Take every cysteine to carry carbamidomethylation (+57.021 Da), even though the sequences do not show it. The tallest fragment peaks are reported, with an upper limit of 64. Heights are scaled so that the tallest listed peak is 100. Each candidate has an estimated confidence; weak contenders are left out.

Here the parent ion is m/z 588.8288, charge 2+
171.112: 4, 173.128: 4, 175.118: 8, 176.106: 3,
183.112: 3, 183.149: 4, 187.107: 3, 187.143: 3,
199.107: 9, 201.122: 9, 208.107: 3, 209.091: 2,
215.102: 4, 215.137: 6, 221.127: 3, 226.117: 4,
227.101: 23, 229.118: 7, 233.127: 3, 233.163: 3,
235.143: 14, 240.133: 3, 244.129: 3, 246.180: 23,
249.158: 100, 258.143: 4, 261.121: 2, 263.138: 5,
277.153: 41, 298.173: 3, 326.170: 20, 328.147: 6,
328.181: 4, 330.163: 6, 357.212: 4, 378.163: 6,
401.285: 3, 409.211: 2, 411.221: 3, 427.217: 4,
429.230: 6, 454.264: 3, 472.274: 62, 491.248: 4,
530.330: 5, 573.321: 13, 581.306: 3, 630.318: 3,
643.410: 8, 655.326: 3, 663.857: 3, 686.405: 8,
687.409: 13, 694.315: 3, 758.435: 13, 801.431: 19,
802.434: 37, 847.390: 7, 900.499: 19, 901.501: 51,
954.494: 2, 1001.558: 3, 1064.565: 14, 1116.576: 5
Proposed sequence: IYVDITPEVK
Estimated probability: 99%
Modified residues: none; Monoisotopic mass: 1175.6438 Da; Error: -0.6 ppm; Bonds covered: 7 of 9
Ion assignments:
171.11  int TP-CO
187.11  int VD-CO
187.14  int IT-CO
199.11  int TP
201.12  int DI-CO
209.09  int PE-H2O
215.10  int VD
215.14  int IT
227.10  int PE
229.12  int DI
235.14  int YV-CO
246.18  y(2)+
249.16  a(2)+
263.14  int YV
277.15  b(2)+
326.17  int PEV
328.15  int TPE
330.16  int DIT
357.21  y(3)-H2O+
378.16  int YVD
427.22  int DITP
429.23  int VDIT
454.26  y(4)-H2O+
472.27  y(4)+
491.25  b(4)+
573.32  y(5)+
686.41  y(6)+
801.43  y(7)+
802.43  b(7)+
900.50  y(8)+

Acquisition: Digestion of the proteins employed trypsin. Source instrument: Q Exactive.